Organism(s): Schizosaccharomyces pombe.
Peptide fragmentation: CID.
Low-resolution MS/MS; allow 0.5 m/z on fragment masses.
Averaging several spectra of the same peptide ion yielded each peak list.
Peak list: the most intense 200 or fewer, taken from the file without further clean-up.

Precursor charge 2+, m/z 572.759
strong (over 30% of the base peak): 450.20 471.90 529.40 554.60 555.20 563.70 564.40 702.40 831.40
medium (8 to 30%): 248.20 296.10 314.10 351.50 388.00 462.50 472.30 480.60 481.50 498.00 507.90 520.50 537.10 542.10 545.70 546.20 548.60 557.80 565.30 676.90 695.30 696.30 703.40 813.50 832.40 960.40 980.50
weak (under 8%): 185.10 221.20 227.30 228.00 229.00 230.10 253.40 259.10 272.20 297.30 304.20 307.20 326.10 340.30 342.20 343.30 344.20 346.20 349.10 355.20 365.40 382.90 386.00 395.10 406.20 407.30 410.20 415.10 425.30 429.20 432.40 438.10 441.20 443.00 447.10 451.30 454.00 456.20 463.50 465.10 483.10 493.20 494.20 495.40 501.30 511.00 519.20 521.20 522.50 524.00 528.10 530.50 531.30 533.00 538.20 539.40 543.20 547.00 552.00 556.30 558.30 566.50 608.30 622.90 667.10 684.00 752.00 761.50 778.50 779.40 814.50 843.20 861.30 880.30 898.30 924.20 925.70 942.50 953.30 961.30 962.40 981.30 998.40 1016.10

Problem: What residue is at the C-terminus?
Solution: Residue: lysine (K).

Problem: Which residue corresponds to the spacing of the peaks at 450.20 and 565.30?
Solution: The observed gap, 115.10, agrees with the residue mass of aspartate (D), 115.03.

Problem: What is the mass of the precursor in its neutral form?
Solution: With 1.00728 as the proton mass, (m/z − 1.00728) × 2 = 1143.503 Da.

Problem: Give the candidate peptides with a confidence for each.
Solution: {"SPEEHDTTTK": "99%"}

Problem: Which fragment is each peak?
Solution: 563.70 is precursor-H2O^2, 529.40 is y9^2, 471.90 is y8-H2O^2, 702.40 is y6, 831.40 is y7, 450.20 is y4, 695.30 is b6, 565.30 is y5, 296.10 is b3-H2O, 960.40 is y8, 980.50 is b9-H2O, 832.40 is y7 iso1, 248.20 is y2, 696.30 is b6 iso1, 314.10 is b3, 703.40 is y6 iso1, 998.40 is b9, 451.30 is y4 iso1, 942.50 is y8-H2O, 185.10 is b2, 961.30 is y8 iso1

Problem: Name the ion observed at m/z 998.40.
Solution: The ion b9 accounts for m/z 998.40: the first 9 residues (SPEEHDTTT), charge 1+.

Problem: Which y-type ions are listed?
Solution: y2, y4, y5, y6, y7, y8 and y9.